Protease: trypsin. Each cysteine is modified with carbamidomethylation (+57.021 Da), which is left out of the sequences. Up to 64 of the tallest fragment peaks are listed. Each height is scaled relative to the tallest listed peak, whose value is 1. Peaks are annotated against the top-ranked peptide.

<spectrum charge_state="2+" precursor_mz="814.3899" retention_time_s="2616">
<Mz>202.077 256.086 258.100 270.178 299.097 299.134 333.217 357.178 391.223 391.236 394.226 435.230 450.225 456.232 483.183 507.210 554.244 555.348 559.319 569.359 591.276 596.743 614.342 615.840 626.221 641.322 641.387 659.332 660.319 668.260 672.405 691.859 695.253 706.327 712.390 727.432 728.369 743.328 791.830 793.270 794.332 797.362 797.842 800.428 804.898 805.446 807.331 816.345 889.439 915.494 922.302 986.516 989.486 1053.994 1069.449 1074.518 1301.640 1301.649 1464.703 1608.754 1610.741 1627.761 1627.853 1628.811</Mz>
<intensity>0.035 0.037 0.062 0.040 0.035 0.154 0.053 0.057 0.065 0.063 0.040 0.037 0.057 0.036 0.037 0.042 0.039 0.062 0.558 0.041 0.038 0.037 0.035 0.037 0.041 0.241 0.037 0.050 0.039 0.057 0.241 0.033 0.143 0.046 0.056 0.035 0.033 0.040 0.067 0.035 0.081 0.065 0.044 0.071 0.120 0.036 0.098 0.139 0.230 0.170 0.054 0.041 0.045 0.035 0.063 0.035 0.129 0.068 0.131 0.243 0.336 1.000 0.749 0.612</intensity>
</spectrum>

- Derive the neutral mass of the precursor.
  Mass (neutral) 1626.765 Da, computed as (m/z − 1.00728) × 2.

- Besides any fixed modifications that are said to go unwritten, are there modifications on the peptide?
  No, nothing to report.

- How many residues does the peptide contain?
  It has 14 residues.

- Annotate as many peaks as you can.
  391.236 [y3+] | 559.319 [y5+] | 672.405 [y6+] | 915.494 [y8+] | 986.516 [y9+] | 1301.649 [y12+] | 1464.703 [y13+] | 1069.449 [b9+] | 299.134 [a2+] | 1627.761 [parent+]

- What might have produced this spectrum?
  YYSNNANELPAPFK
Confidence in the match: confident, 99%
Runners-up: nothing close

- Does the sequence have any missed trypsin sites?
  Missed cleavages: none.